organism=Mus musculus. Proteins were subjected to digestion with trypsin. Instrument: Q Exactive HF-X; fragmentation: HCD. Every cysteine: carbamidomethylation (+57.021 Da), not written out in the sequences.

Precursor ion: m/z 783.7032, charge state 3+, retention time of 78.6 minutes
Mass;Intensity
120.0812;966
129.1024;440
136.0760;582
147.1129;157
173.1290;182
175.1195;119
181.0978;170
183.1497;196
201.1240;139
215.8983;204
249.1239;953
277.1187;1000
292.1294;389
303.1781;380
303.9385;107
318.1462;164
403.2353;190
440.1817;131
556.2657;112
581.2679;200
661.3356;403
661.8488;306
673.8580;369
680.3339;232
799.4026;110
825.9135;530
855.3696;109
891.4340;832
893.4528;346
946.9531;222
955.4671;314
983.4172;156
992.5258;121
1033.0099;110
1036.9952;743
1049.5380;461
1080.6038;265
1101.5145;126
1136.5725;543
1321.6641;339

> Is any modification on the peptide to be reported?
Modifications to report: none.

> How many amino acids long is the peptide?
It has 19 residues.

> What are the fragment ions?
147.1129 y1+ +K | 855.3696 y7+ | 556.2657 y9++ +KQ | 1321.6641 y11+ +PI | 661.3356 y11++ | 825.9135 y14++ +SLE | 891.4340 y15++ +M | 955.4671 y16++ +Q | 1036.9952 y17++ +Y | 1101.5145 y18++ +E | 277.1187 b2+ +FE | 440.1817 b3+ +Y | 129.1024 y1-H2O+ | 946.9531 y16-NH3++ | 249.1239 a2+ | 173.1290 int SL-CO | 201.1240 int SL | 292.1294 int YQ | 120.0812 imm(F) | 136.0760 imm(Y)

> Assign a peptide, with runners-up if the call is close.
FEYQMSLEPIKQTCCSSLK
Estimated confidence: 0.99
Probably mixed in: YGPLSGVNVVYDQR, 2+, precursor 783.90. Ions: 175.1195 y1+ | 303.1781 y2+ | 318.1462 b3+ | 581.2679 y4+ | 680.3339 y5+ | 893.4528 y7+ | 1049.5380 y9+ | 1136.5725 y10+